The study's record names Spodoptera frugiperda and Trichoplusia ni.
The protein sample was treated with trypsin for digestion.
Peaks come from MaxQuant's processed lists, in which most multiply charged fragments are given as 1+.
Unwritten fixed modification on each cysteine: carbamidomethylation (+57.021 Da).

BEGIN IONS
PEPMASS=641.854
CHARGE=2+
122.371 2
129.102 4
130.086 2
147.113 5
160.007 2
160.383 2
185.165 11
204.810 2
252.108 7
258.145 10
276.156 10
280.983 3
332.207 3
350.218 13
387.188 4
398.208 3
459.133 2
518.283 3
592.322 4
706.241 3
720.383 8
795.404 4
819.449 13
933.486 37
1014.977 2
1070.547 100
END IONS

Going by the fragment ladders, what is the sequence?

The precursor sits at m/z 641.854 with charge 2+, so the neutral mass is 1281.693 Da.

From the C-terminus, the y series, with water plus one proton (19.018) as its origin:
y1 147.113: +128.095 = K
y2 276.156: +129.043 = E
y4 518.283: +242.127 = a gap, perhaps E + L/I, or K + N
y6 720.383: +202.100 = possibly T + T
y7 819.449: +99.066 = V
y8 933.486: +114.037 = N
y9 1070.547: +137.061 = H
Last y ion to whole peptide (MH+): 212.15 = a gap, perhaps L/I + V

These steps get as far as {212.15}HNV{202.100}{242.127}EK, leaving the gaps open.

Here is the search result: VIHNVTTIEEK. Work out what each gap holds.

212.15 Da is VI, whose residues add up to 212.152.
202.100 Da is TT, whose residues add up to 202.095.
242.127 Da is IE, whose residues add up to 242.127.
The whole peptide comes to 1281.693 Da, against 1281.693 measured.

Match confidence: 99%
Fragment ions: 147.113 is y1+; 276.156 is y2+; 518.283 is y4+; 720.383 is y6+; 819.449 is y7+; 933.486 is y8+; 1070.547 is y9+; 592.322 is y10++; 350.218 is b3+; 129.102 is y1-H2O+; 130.086 is y1-NH3+; 258.145 is y2-H2O+; 387.188 is y3-H2O+; 332.207 is b3-H2O+; 185.165 is a2+; 252.108 is int. HN